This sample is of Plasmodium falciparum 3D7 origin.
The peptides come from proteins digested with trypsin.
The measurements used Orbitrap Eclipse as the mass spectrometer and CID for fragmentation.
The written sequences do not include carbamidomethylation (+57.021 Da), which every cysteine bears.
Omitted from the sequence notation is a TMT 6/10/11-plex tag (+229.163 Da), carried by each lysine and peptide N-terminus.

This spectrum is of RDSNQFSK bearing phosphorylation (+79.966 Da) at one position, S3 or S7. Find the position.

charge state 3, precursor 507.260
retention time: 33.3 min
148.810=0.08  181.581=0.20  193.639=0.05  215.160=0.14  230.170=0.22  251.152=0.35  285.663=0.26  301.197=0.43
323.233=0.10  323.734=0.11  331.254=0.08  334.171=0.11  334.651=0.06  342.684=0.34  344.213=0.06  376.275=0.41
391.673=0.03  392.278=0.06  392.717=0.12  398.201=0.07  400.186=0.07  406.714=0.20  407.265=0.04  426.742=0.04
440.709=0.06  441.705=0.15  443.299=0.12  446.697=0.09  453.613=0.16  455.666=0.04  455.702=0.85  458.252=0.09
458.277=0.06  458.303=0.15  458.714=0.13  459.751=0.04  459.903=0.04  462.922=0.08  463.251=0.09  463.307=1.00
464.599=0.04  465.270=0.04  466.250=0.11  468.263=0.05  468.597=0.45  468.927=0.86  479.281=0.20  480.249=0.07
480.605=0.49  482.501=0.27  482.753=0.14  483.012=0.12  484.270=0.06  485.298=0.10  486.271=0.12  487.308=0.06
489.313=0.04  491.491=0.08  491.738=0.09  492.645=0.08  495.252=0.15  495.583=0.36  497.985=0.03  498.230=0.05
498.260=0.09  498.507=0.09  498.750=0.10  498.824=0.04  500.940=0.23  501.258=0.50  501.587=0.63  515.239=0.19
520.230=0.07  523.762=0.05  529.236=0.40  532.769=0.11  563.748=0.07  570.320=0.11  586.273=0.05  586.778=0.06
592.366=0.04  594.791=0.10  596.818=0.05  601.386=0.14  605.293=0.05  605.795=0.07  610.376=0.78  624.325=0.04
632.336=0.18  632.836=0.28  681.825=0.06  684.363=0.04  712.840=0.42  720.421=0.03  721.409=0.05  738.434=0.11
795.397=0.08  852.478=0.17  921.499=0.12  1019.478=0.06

RDS[+79.9663]NQFSK, with S3 as the site. The site that agrees with b5++ at 455.702, y2 at 463.307 and y3 at 610.376 is S3 and not S7.

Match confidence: very strong
Annotated peaks: b1++ (193.639); cleaved tag (230.170); b2++ (251.152); b3-H3PO4++ (285.663); b3++ (334.651); b4-H3PO4++ (342.684); y1 (376.275); b4++ (391.673); b5-H3PO4++ (406.714); y5++ (426.742); b5-H2O++ (446.697); b5++ (455.702); y2 (463.307); b6-H3PO4++ (480.249); b2-NH3 (484.270); prec-H2O+++ (501.258); prec-NH3+++ (501.587); b6-H2O++ (520.230); b7-H3PO4++ (523.762); b6++ (529.236); b7-H2O++ (563.748); b3-H3PO4 (570.320); y3-H2O (592.366); y3 (610.376); b4-H3PO4 (684.363); y4-H2O (720.421); y4-NH3 (721.409); y4 (738.434); y5 (852.478); y6-H3PO4 (921.499); y6 (1019.478)